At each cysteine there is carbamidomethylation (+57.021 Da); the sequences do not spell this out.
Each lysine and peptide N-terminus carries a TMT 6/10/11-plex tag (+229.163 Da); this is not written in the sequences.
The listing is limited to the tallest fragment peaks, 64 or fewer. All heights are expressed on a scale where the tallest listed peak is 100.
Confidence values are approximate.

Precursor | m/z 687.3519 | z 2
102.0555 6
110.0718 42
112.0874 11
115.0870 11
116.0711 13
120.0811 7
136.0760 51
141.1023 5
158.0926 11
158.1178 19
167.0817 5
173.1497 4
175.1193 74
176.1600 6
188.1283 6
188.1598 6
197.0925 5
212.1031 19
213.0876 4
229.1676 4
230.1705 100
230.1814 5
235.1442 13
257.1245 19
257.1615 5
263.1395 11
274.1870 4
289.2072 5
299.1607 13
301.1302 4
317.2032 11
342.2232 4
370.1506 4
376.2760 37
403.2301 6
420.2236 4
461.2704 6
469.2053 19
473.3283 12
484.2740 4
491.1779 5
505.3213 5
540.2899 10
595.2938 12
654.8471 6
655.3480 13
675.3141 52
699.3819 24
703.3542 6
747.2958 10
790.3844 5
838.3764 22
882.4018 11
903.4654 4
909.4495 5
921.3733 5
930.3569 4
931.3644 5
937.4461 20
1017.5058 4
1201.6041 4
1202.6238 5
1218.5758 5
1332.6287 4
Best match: SNEDYVYVR (confident)
Elemental formula: C58[13C]4H93N14[15N]O20
Calculated mass: 1372.6826 Da
Error: +4.8 ppm
Intensity explained: 48%
Backbone bonds with an ion: 6 of 8
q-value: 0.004
Precursor neutral mass: 1372.689 Da
Ions assigned: 102.0555 (immonium E) | 112.0874 (immonium R-17) | 136.0760 (immonium Y) | 158.0926 (y1-17) | 175.1193 (y1) | 230.1705 (tag ion) | 257.1615 (y2-17) | 274.1870 (y2) | 289.2072 (a1) | 317.2032 (b1) | 420.2236 (y3-17) | 675.3141 (b4) | 699.3819 (y5) | 838.3764 (b5) | 909.4495 (a6) | 937.4461 (b6)

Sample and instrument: The specimen is from Mus musculus. Recorded for this sample: strain: C57BL/6 background; material: tibialis anterior muscle; health: mixed: healthy and Duchenne muscular dystrophy models; time: 80 weeks of age; multiplexed genotypes: wild type, mdx, mdx52 (3 mice each); fraction: IEF fraction 37. Protein cleavage by trypsin. Instrument: Q Exactive, HCD.